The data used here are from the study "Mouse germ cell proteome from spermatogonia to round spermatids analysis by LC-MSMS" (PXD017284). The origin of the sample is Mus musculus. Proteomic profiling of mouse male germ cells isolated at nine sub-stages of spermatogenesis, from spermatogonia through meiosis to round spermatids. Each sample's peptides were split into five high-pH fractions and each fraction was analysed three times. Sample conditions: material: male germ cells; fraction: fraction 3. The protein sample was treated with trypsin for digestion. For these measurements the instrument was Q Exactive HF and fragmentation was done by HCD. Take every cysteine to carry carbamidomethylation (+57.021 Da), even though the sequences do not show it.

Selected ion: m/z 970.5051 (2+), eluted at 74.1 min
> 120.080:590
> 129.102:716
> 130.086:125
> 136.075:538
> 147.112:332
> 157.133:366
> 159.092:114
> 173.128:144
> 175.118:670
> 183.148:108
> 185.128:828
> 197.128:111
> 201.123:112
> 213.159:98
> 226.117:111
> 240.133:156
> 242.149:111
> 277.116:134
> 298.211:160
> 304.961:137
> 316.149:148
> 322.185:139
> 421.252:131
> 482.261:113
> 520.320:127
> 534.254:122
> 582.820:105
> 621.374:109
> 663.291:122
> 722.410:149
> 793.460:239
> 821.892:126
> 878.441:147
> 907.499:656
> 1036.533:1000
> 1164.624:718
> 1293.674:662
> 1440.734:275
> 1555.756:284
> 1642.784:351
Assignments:
175.118 y1 +R
322.185 y2 +F
421.252 y3 +V
520.320 y4 +V
621.374 y5 +T
722.410 y6 +T
793.460 y7 +A
907.499 y8 +N
1036.533 y9 +E
1164.624 y10 +K
582.820 y10++
1293.674 y11 +E
1440.734 y12 +F
1555.756 y13 +D
1642.784 y14 +S
821.892 y14++
878.441 y15++ +L
185.128 b2 +LA
298.211 b3 +L
482.261 b5-H2O
157.133 a2
173.128 internal LS-CO
201.123 internal LS
277.116 internal FE
316.149 internal LSD
534.254 internal FEKE
120.080 Imm-F
Rank 1: LALSDFEKENATTVVFR
Estimated probability: 99%
Mods: none; Monoisotopic mass: 1939.0051 Da; Precursor mass error: -4.9 ppm; Intensity explained: 76%; Backbone bonds with an ion: 15 of 16; Order taken from the database: L1-A2